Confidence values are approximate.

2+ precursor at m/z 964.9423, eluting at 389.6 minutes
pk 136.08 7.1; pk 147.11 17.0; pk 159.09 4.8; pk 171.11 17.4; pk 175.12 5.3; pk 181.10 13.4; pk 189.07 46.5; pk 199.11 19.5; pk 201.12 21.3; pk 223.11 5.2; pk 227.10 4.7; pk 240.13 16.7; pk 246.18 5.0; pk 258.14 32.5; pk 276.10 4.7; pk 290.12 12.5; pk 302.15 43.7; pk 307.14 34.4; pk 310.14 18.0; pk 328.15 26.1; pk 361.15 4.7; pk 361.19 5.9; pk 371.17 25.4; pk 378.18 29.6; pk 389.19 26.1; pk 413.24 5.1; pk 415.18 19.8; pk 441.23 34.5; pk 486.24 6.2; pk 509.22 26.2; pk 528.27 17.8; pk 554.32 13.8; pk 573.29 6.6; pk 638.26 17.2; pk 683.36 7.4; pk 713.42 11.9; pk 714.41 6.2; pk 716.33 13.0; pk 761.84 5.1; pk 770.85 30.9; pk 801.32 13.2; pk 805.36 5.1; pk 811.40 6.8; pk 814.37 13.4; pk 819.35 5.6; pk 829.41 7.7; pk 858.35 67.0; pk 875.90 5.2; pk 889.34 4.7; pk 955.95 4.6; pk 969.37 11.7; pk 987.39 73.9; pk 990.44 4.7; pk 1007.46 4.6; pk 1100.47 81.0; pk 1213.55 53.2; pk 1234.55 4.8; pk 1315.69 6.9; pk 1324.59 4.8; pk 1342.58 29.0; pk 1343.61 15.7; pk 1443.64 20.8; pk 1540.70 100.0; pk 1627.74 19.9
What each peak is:
147.11 → y1
307.14 → y2
378.18 → y3
509.22 → y4
638.26 → y5
801.32 → y6
858.35 → y7
987.39 → y8
1100.47 → y9
1213.55 → y10
1342.58 → y11
1443.64 → y12
1540.70 → y13
770.85 → y13(2+)
1627.74 → y14
814.37 → y14(2+)
189.07 → b2
302.15 → b3
389.19 → b4
486.24 → b5
716.33 → b7
829.41 → b8
290.12 → y2-NH3
361.15 → y3-NH3
969.37 → y8-H2O
1324.59 → y11-H2O
761.84 → y13-H2O(2+)
805.36 → y14-H2O(2+)
371.17 → b4-H2O
811.40 → b8-H2O
361.19 → a4
171.11 → int GL
181.10 → int PT-H2O
199.11 → int PT
201.12 → int LS
240.13 → int GLS-H2O
258.14 → int GLS
310.14 → int PTE-H2O
328.15 → int PTE
413.24 → int IIEG
415.18 → int SPTE
441.23 → int PTEI
554.32 → int PTEII
683.36 → int PTEIIE
136.08 → Imm-Y
Best match: MGLSPTEIIEGYEMAC(cam)K
Reliability: 99%
Other possibilities: none found
Mods: carbamidomethylation on C16
Chemical formula: C82H133N19O28S3
Monoisotopic mass: 1927.8730 Da
Precursor mass error: -1.5 ppm
Explained intensity: 90%
Cleavages seen: 15 of 16
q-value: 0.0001
From protein: T-complex protein 1 subunit theta (TRIADDRAFT_25783, B3RYD2)
Protein positions: 120-136
Stretches of unproven order: M1-G2

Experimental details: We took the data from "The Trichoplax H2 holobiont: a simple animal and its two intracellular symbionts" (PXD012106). Origin (species): Trichoplax sp. H2. Sample details: material: whole animals. Protease used: trypsin. Recorded with HCD fragmentation (instrument: Q Exactive).